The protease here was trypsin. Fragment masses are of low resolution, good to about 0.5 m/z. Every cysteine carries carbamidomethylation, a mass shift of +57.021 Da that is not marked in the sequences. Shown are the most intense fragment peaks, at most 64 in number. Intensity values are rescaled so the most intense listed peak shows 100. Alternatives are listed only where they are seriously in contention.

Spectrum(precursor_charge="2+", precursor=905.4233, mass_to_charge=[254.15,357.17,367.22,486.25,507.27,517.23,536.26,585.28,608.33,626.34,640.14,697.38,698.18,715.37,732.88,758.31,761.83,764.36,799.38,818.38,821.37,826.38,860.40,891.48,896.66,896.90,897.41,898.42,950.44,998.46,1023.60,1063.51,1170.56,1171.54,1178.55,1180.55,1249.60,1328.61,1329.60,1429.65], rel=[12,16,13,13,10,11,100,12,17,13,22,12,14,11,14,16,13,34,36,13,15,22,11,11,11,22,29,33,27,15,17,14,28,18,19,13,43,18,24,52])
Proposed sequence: SVTSWADLWK(succ)PEYK, probability 0.75 / SVTSWADLWKPEYK(succ), probability 0.15
The site of the modification is ambiguous.
Neutral mass: 1808.832 Da
Fragment assignments for the first candidate:
mz,ion
357.17,b4-H2O
536.26,y4
761.83,y11++
764.36,y5
860.40,b8
896.66,parent-H2O++
897.41,parent-NH3++
950.44,y6
1063.51,y7
1178.55,y8
1249.60,y9